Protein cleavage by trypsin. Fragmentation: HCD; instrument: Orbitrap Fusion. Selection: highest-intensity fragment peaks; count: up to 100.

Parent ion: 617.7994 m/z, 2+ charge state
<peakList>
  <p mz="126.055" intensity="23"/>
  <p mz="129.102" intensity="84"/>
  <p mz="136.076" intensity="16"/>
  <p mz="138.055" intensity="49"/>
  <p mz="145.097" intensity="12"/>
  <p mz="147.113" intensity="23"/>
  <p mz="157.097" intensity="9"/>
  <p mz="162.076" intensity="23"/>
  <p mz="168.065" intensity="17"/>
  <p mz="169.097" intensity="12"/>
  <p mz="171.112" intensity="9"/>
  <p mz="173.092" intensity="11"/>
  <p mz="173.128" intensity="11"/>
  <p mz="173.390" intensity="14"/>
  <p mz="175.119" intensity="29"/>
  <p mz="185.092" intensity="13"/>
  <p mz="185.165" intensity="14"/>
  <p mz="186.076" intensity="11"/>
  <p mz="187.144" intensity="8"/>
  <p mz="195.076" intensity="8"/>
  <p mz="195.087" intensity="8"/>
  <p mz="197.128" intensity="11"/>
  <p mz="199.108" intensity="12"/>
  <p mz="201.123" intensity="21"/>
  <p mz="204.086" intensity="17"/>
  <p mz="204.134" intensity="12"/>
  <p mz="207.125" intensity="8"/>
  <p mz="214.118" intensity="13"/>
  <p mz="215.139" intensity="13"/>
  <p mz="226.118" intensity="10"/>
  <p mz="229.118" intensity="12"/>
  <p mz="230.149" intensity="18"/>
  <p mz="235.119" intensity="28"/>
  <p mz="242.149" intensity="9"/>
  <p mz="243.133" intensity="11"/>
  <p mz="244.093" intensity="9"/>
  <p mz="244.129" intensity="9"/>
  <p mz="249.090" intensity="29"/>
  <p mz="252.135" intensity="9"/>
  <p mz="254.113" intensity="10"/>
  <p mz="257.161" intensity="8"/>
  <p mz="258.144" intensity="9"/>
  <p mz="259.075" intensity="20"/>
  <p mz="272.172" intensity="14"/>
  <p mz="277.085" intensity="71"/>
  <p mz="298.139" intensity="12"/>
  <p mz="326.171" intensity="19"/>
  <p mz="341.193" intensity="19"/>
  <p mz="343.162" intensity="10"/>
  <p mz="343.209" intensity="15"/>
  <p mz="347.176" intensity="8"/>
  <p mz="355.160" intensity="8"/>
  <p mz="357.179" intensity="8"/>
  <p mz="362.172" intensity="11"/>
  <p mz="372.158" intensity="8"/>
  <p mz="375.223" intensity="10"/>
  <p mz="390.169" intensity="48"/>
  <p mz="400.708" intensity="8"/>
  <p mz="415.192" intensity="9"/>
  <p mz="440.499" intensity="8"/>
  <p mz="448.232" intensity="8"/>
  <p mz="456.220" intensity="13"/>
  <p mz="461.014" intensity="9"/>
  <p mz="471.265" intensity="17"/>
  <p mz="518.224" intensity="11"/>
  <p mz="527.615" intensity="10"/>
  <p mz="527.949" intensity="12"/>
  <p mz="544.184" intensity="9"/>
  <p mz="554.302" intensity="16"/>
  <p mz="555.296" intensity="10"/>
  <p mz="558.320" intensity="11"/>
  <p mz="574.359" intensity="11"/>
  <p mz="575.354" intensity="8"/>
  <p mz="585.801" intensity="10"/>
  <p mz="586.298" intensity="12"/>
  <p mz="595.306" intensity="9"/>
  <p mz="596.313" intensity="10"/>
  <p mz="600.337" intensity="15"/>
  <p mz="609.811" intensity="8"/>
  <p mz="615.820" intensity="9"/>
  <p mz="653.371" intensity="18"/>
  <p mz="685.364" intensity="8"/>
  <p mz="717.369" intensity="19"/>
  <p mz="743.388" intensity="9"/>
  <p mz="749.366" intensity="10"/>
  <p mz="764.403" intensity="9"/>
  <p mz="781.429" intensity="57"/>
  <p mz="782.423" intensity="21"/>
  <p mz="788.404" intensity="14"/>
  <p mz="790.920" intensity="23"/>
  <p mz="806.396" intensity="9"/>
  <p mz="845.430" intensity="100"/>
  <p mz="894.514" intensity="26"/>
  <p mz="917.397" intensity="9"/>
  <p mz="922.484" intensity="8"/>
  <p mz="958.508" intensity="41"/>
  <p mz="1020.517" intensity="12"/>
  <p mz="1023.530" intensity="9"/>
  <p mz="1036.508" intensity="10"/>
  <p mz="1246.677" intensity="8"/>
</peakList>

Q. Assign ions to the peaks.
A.
- y1 +R, 175.12
- y2 +P, 272.17
- y3 +A, 343.21
- y5 +GA, 471.27
- y7 +VM(+15.99), 717.37
- y8 +A, 788.40
- y9 +G, 845.43
- y10 +I, 958.51
- b2 +M(+15.99)E, 277.09
- b3 +I, 390.17
- b5 +GA, 518.22
- y6-CH4SO, 554.30
- y7-CH4SO, 653.37
- y9-CH4SO, 781.43
- y10-CH4SO, 894.51
- b2-H2O, 259.08
- b3-CH4SO, 326.17
- b3-H2O, 372.16
- a2, 249.09
- a3, 362.17
- prec-CH4SO++, 585.80
- internal IGA, 242.15
- prec-CH4SO++ M+1, 586.30

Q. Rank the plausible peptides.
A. M(+15.99)EIGAVM(+15.99)GAAPR (99%)